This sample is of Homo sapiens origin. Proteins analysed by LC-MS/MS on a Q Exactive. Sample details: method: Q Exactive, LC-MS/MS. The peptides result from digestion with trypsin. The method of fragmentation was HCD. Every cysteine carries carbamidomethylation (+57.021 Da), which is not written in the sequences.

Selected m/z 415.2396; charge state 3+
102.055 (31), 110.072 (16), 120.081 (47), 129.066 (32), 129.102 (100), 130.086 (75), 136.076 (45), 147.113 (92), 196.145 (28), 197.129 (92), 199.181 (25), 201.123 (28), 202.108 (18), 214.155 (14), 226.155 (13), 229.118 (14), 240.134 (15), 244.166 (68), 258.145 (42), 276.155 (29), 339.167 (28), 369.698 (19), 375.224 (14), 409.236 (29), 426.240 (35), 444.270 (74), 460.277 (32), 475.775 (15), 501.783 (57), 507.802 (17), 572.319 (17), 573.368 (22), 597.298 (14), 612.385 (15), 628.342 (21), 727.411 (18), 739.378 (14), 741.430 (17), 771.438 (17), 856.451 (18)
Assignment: QIDTRAALVEK, very strong
Modifications: none; Formula: C53H94N16O18; Theoretical neutral mass: 1242.6932 Da; Precursor mass error: +3.0 ppm; Taxon: Homo sapiens; Precursor neutral mass: 1242.697 Da; Order not fixed by the main ion series: Q1-I2, T4-L8
Peak annotations:
  102.06 imm(E)
  129.10 y(1)-H2O
  130.09 y(1)-NH3
  147.11 y(1)
  201.12 internal ID-CO
  214.16 a(2)
  229.12 internal ID
  258.15 y(2)-H2O
  276.16 y(2)
  339.17 b(3)-H2O
  369.70 b(7)-H2O^2+
  375.22 y(3)
  409.24 parent-H2O^3+
  426.24 b(8)-H2O^2+
  444.27 y(8)^2+
  475.78 b(9)-H2O^2+
  501.78 y(9)^2+
  597.30 b(5)-NH3
  739.38 b(7)-NH3